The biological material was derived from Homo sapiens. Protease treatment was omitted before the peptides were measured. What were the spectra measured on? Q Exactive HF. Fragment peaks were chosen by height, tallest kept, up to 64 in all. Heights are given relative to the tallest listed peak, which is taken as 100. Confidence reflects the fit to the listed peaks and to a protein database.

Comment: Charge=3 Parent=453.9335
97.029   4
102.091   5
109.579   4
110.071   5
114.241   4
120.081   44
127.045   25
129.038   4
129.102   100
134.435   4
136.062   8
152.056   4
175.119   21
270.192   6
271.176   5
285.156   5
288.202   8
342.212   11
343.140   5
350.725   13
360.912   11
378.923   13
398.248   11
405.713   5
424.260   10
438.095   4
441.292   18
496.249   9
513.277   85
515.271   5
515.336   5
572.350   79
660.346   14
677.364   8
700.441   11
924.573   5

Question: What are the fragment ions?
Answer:
- 175.12: y1
- 288.20: y2
- 572.35: y5
- 700.44: y6
- 350.73: y6^2
- 424.26: y7^2
- 270.19: b2
- 398.25: b3
- 513.28: b4
- 660.35: b5
- 271.18: y2-17
- 342.21: y6-17^2
- 496.25: b4-17
- 285.16: internal-GNI
- 120.08: imm. F

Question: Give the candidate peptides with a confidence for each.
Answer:
1) RLQDFKGNILR - 0.99

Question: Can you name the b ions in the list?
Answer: b2, b3, b4 and b5.